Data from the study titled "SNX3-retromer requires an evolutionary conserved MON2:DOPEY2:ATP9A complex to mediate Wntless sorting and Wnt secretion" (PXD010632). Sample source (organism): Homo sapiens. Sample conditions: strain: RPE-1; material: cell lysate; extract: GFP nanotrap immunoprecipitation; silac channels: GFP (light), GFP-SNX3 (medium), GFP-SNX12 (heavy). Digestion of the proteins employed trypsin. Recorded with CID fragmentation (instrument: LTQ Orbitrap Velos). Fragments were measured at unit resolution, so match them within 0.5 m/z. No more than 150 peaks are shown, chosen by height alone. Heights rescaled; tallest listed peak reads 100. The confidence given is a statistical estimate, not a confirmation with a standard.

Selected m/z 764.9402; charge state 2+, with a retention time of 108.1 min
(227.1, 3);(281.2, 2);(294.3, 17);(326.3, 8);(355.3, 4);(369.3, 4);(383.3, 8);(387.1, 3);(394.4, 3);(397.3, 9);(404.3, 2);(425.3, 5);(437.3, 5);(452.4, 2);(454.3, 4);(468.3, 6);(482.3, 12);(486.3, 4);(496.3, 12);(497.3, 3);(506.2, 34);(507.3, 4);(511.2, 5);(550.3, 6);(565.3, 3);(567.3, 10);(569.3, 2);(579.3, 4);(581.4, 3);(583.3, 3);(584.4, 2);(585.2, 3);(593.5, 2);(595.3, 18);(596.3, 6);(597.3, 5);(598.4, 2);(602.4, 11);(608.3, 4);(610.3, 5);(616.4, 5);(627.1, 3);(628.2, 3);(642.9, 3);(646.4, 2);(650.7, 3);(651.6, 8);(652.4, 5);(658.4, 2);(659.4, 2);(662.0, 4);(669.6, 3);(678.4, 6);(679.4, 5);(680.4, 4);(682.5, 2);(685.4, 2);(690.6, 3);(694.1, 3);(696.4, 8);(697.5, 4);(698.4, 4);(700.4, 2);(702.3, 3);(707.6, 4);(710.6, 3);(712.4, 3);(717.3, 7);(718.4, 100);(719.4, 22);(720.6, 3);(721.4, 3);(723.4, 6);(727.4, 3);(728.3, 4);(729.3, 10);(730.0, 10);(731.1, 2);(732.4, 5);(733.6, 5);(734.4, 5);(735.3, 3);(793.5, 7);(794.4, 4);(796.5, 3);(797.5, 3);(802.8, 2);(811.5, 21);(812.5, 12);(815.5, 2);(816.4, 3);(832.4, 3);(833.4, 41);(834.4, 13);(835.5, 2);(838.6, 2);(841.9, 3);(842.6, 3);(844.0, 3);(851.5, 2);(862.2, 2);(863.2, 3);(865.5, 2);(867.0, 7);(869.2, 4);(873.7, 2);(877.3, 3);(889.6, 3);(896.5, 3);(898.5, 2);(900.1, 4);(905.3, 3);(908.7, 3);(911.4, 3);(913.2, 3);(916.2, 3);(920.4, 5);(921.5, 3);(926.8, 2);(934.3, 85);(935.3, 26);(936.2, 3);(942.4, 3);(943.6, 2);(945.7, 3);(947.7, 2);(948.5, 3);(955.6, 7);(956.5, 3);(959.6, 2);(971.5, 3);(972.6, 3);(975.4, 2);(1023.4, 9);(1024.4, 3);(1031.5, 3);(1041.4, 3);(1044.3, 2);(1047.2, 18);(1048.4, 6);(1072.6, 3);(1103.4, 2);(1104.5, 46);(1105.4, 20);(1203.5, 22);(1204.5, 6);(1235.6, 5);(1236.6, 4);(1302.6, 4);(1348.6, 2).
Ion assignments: 294.3 = y2; 506.2 = y4; 718.4 = y6; 833.4 = y7; 934.3 = y8; 1104.5 = y10; 1203.5 = y11; 602.4 = y11 2+; 1302.6 = y12; 227.1 = b2; 326.3 = b3; 425.3 = b4; 482.3 = b5; 595.3 = b6; 696.4 = b7; 811.5 = b8; 1023.4 = b10; 1235.6 = b12; 1348.6 = b13; 678.4 = b7-H2O; 793.5 = b8-H2O; 397.3 = a4; 454.3 = a5; 567.3 = a6; 507.3 = y4 13C; 596.3 = b6 13C; 697.5 = b7 13C; 719.4 = y6 13C; 794.4 = b8-H2O 13C; 812.5 = b8 13C; 834.4 = y7 13C; 935.3 = y8 13C; 1024.4 = b10 13C; 1105.4 = y10 13C; 1204.5 = y11 13C; 1236.6 = b12 13C
Rank 1: LLVVGITDPDPDIR[Label:13C(6)]
Confidence: almost certain, 99%
Competing matches: none close
PTMs: a heavy SILAC label on R14
Chemical formula: C62[13C]6H115N17O22
Theoretical neutral mass: 1527.8604 Da
Precursor error: +3.6 ppm
Share of listed intensity explained: 59%
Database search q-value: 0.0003
Protein match: Serine/threonine-protein kinase mTOR (MTOR, P42345)
Protein's organism: Homo sapiens
Observed mass: 1527.866 Da